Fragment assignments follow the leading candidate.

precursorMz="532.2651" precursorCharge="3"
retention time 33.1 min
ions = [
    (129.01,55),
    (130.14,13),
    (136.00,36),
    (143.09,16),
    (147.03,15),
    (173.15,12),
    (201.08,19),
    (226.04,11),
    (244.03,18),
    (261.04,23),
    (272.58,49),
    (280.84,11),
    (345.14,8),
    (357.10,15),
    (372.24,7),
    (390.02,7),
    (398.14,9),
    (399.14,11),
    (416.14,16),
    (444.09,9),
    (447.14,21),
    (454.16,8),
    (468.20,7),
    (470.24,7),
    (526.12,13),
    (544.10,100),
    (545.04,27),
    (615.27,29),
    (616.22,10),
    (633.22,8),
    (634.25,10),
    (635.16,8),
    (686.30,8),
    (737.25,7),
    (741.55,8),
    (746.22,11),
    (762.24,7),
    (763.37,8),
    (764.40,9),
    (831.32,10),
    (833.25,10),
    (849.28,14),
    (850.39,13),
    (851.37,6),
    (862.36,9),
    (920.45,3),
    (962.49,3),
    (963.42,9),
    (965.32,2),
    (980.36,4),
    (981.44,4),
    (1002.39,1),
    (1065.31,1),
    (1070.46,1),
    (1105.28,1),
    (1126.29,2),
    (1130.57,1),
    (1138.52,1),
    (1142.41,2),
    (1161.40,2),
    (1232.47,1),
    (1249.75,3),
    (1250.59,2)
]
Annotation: 147.03 is y1 +K; 261.04 is y2 +N; 390.02 is y3 +E; 447.14 is y4 +G; 544.10 is y5 +P; 272.58 is y5²⁺; 746.22 is y7 +MA; 833.25 is y8 +S; 741.55 is y13²⁺; 357.10 is b3 +LKD; 470.24 is b4 +I; 633.22 is b5 +Y; 762.24 is b6 +E; 849.28 is b7 +S; 980.36 is b8 +M; 129.01 is y1-H2O; 244.03 is y2-NH3; 831.32 is b7-H2O; 416.14 is b7-H2O²⁺; 615.27 is y6 or b5-H2O; 136.00 is immonium Y; 545.04 is y5+i
Interpretation: LKDIYESMAPGENK (prob. 99%)
Modifications: none; Cleavages seen: 12 of 13; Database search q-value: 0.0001; Measured neutral mass: 1593.773 Da; Stretches of unproven order: K2-D3

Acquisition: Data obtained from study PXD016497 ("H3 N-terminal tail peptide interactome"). Organism(s): Xenopus laevis. Sample conditions: material: egg extract; extract: biotinylated H3.3 N-terminal tail peptide pull-down, streptavidin beads. The digest was prepared with trypsin. Peptides were fragmented with HCD and the spectra were recorded on Orbitrap Fusion. Fragments were measured at unit resolution, so match them within 0.5 m/z.